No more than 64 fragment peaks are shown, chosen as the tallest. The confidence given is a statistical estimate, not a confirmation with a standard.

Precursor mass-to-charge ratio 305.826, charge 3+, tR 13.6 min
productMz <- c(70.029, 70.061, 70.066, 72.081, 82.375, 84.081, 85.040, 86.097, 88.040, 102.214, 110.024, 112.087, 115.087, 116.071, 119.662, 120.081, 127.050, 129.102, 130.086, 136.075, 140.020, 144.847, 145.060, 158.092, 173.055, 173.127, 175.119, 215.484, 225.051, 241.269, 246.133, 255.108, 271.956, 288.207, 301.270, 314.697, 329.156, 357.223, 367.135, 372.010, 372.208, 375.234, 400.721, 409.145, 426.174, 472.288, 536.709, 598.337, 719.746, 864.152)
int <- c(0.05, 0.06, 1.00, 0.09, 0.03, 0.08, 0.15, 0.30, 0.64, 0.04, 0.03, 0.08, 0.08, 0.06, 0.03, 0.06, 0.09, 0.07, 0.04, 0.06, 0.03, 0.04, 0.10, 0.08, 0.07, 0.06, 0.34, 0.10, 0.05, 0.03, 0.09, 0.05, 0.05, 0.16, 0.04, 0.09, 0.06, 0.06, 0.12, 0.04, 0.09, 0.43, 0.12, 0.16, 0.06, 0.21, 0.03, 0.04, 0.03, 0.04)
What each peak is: 175.119 y1; 375.234 y3; 472.288 y4; 314.697 y5++; 372.208 y6++; 400.721 y7++; 173.055 b2; 158.092 y1-NH3; 357.223 y3-H2O; 426.174 b4-H2O; 88.040 a1; 145.060 a2; 329.156 internal GDR; 70.066 immonium P; 86.097 immonium L/I; 112.087 immonium R-NH3
Peptide matches:
- DGDRPSIR (near certain, 99%)
Modified residues: none
Chemical formula: C36H62N14O14
Theoretical neutral mass: 914.4570 Da
Matched intensity: 63%
Measured neutral mass: 914.456 Da
Stretches of unproven order: S6-I7

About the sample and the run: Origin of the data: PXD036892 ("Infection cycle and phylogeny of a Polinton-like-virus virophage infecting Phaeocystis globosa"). Sample conditions: method: Q Exactive HF. The digestion used trypsin. Note that fragmentation was by HCD.